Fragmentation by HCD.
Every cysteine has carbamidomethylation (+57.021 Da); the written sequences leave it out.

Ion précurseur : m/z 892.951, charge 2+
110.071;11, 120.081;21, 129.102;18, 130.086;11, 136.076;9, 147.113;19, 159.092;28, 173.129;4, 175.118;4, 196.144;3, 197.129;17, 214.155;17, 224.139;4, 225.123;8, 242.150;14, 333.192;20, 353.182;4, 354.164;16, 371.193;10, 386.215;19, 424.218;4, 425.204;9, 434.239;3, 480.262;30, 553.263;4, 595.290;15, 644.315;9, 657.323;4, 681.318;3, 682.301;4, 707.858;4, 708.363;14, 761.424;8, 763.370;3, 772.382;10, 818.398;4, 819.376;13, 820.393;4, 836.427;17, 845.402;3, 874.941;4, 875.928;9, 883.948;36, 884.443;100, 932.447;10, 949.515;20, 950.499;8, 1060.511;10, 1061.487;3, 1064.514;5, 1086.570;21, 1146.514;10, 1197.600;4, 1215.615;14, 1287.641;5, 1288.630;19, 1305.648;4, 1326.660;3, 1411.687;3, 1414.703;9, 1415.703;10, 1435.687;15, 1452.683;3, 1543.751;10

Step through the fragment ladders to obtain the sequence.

Precursor m/z 892.951 at 2+ works out to 1783.887 Da neutral mass.

y series | from C-terminus | start H2O + H+ (19.018):
y1 147.113: +128.095 = K
y2 333.192: +186.079 = W
y3 480.262: +147.070 = F
y4 595.290: +115.028 = D
y5 708.363: +113.073 = L/I
y6 836.427: +128.064 = Q
y7 949.515: +113.088 = L/I
y8 1086.570: +137.055 = H
y9 1215.615: +129.045 = E
y11 1414.703: +199.088 = perhaps A + Q (order unknown)
y12 1543.751: +129.048 = E
The gap from the last y ion to the whole peptide (MH+) is 241.14, which corresponds to perhaps L/I + Q (order unknown)

The b ions, taken from the N-terminus, build up from a proton (1.007):
b2 242.150: +241.143 = perhaps L/I + Q (order unknown)
b3 371.193: +129.043 = E
b 1305.648: +934.455 = an unassigned stretch
Delta mass, final b ion to full peptide (MH+ minus water): 461.24 = an unassigned stretch

Combined: {241.143}E{199.088}EHLQLDFWK. These steps give only the mass of each gap. Leu and Ile weigh the same, so both are written L.

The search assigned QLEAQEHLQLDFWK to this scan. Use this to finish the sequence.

241.143 = QL (calculated 241.143)
199.088 = AQ (calculated 199.096)
Its calculated mass is 1783.889 Da, and the precursor gives 1783.887.

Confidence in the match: secure, 99%
Ions assigned: 110.071 H immonium, 120.081 F immonium, 129.102 y1-H2O, 130.086 y1-NH3, 147.113 y1, 159.092 W immonium, 214.155 a2, 224.139 b2-H2O, 225.123 b2-NH3, 242.150 b2, 333.192 y2, 353.182 b3-H2O, 354.164 b3-NH3, 371.193 b3, 424.218 b4-H2O, 425.204 b4-NH3, 480.262 y3, 553.263 b5-NH3, 595.290 y4, 644.315 b11-H2O 2+, 681.318 b6-H2O, 682.301 b6-NH3, 707.858 y11 2+, 708.363 y5, 763.370 y12-H2O 2+, 772.382 y12 2+, 836.427 y6, 883.948 p-H2O 2+, 884.443 p-NH3 2+, 932.447 b8-NH3, 949.515 y7, 1060.511 b9-NH3, 1086.570 y8, 1197.600 y9-H2O, 1215.615 y9, 1287.641 b11-H2O, 1288.630 b11-NH3, 1305.648 b11, 1326.660 y10-NH3, 1414.703 y11, 1415.703 y11 iso1, 1435.687 b12-NH3, 1543.751 y12